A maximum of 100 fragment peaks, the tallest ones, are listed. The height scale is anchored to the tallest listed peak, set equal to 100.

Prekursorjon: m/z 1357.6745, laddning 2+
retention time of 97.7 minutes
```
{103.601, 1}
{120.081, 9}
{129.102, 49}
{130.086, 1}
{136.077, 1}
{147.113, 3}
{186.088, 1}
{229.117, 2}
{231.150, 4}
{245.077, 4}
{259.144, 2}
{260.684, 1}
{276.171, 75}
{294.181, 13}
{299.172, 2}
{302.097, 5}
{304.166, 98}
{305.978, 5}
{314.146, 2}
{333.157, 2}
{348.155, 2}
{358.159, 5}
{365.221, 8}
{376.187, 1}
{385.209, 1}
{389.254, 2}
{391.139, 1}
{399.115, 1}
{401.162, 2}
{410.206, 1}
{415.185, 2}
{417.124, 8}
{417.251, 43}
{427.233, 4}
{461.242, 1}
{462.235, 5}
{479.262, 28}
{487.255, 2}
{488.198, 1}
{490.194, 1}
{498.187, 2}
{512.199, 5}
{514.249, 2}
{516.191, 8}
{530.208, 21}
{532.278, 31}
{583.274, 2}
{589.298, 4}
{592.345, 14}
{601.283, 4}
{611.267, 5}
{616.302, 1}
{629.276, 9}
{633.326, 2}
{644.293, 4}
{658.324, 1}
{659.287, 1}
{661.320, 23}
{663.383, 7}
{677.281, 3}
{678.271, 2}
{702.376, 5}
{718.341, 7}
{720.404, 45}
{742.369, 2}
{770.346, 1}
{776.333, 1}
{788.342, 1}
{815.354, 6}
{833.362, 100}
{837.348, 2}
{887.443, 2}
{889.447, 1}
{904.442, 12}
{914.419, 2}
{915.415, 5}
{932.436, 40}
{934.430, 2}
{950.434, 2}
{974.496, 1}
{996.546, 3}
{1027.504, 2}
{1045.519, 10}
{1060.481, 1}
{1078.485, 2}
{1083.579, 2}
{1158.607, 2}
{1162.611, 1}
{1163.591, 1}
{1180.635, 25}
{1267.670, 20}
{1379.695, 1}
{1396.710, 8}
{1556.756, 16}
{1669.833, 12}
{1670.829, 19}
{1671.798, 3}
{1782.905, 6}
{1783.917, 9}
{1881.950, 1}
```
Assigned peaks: 120.081 -> imm(F), 129.102 -> a1, 130.086 -> y1-NH3, 136.077 -> imm(Y), 147.113 -> y1, 186.088 -> int. NA, 229.117 -> int. ID, 245.077 -> int. DE, 276.171 -> a2, 294.181 -> y2, 299.172 -> int. AIN, 302.097 -> int. DEG, 304.166 -> b2, 333.157 -> int. NAF, 348.155 -> int. PSY, 358.159 -> int. IDE, 365.221 -> y3, 376.187 -> int. FID, 385.209 -> int. GDVI, 389.254 -> a3, 415.185 -> int. IDEG, 417.124 -> int. DEGD, 417.251 -> b3, 461.242 -> int. PSYI, 462.235 -> y4-NH3, 479.262 -> y4, 490.194 -> int. LC[+57.0215]ES, 532.278 -> b4, 589.298 -> int. PSYIGA, 592.345 -> y5, 633.326 -> a5, 661.320 -> b5, 663.383 -> y6, 718.341 -> b6, 720.404 -> y7, 815.354 -> b7-H2O, 833.362 -> b7, 904.442 -> a8, 914.419 -> b8-H2O, 932.436 -> b8, 996.546 -> y9, 1045.519 -> b9, 1083.579 -> y10, 1158.607 -> b10, 1180.635 -> y11, 1267.670 -> y12, 1379.695 -> y13-NH3, 1396.710 -> y13, 1556.756 -> y14, 1669.833 -> y15, 1670.829 -> y15 13C, 1782.905 -> y16, 1783.917 -> y16 13C
Assignment: [+57.0215]-VFIDEGDVILC[+57.0215]ESPSYIGAINAFK (0.75); else other (0.25)
Observed mass: 2713.334 Da

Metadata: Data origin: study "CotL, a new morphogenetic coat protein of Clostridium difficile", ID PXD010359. Species: Clostridioides difficile 630. Conditions of this sample: strain: 630; material: spores; extract: total spore proteins, urea 8 M. The enzyme used for digestion was trypsin. The mass spectrometer used was Q Exactive HF, with HCD as the fragmentation method.